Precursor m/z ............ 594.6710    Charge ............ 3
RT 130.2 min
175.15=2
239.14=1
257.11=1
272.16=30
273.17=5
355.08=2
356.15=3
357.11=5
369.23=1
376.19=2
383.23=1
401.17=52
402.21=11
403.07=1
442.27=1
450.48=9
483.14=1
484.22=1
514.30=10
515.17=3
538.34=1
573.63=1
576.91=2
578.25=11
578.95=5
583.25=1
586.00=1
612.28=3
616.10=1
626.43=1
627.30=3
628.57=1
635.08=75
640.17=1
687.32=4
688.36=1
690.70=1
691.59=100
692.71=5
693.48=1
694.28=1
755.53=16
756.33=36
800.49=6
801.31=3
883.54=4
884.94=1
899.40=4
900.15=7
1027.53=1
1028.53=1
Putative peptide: [+229.1629]-EADAALVQQLLEPR
Confidence in the match: 99%
Mass error: +1.4 ppm; Explained intensity: 83%; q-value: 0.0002; Protein: Uncharacterized protein (PAPYR_196, A0ABQ8UWL0); Protein positions: 94-107; Precursor neutral mass: 1780.991 Da; Residues whose order the peaks leave open: E1-A5, P13-R14
Peak annotations: y(2) at 272.16; y(3) at 401.17; b(7)^2+ at 450.48; y(4) at 514.30; y(4) isotope at 515.17; b(9)^2+ at 578.25; y(5) at 627.30; b(10)^2+ at 635.08; b(5) at 687.32; b(5) isotope at 688.36; b(11)^2+ at 691.59; y(6) at 755.53; b(12)^2+ at 756.33; b(6) at 800.49; b(6) isotope at 801.31; y(7) at 883.54; b(7) at 899.40

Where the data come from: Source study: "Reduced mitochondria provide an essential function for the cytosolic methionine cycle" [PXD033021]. Derived from Paratrimastix pyriformis. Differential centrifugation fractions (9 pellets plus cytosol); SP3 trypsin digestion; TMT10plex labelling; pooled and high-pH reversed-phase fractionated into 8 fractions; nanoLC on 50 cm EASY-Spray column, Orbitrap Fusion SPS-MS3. Recorded for this sample: material: cells; tmt channels: differential centrifugation subcellular fractions (LOPIT). Cleaved with trypsin. These are CID spectra acquired on Orbitrap Fusion. MS2 resolution: low (0.5 m/z tolerance).